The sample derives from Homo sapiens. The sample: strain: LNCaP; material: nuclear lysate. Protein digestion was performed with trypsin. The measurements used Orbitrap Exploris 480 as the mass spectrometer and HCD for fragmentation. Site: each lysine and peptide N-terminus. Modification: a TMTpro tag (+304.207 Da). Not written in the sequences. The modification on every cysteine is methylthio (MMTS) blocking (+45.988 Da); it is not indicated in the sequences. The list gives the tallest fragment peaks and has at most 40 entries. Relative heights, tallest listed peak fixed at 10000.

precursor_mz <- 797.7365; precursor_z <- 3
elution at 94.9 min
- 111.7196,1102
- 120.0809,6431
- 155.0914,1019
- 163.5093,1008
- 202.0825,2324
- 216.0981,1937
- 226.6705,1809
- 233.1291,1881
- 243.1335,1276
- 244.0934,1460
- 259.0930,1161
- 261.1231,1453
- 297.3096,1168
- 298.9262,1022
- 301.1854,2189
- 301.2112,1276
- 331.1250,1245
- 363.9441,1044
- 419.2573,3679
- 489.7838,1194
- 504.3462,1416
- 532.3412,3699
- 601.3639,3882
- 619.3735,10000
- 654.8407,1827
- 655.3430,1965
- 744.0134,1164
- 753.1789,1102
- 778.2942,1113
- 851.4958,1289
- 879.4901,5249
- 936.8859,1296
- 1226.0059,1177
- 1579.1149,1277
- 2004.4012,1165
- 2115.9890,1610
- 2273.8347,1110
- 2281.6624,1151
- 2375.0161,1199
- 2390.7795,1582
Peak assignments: b1+ at 419.26 | b2+ at 532.34 | b3+ at 619.37 | b5+ at 879.49 | b3-H2O+ at 601.36 | a2+ at 504.35 | a5+ at 851.50 | int(SN) at 202.08 | int(SQ) at 216.10 | int(PY-CO) at 233.13 | int(EL) at 243.13 | int(NE) at 244.09 | int(EE) at 259.09 | int(PY) at 261.12 | int(SNE) at 331.13 | imm F at 120.08
Candidates:
1) NLSPYVSNELLEEAFSQF: low